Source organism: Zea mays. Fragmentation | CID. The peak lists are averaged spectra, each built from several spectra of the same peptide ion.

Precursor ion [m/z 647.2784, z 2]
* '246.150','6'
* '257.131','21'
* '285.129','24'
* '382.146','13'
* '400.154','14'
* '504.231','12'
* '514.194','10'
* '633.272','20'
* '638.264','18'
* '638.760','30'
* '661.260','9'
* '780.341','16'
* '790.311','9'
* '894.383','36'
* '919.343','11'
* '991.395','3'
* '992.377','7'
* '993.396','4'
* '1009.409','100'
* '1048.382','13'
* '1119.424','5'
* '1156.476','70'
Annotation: [(246.150, "y2 +AR"), (504.231, "y4 +EE"), (633.272, "y5 +E"), (780.341, "y6 +F"), (894.383, "y7 +N"), (1009.409, "y8 +D"), (1156.476, "y9 +F"), (285.129, "b2 +HF"), (400.154, "b3 +D"), (514.194, "b4 +N"), (661.260, "b5 +F"), (790.311, "b6 +E"), (919.343, "b7 +E"), (1048.382, "b8 +E"), (1119.424, "b9 +A"), (991.395, "y8-H2O"), (992.377, "y8-NH3"), (382.146, "b3-H2O"), (257.131, "a2"), (638.264, "precursor-H2O++"), (638.760, "precursor-NH3++"), (993.396, "y8-NH3 M+1")]
Best hit: HFDNFEEEAR
Confidence: secure, 99%
PTMs: none
Chemical formula: C56H76N16O20
Theoretical neutral mass: 1292.5422 Da
Share of listed intensity explained: 100%
Bonds covered: 9 of 9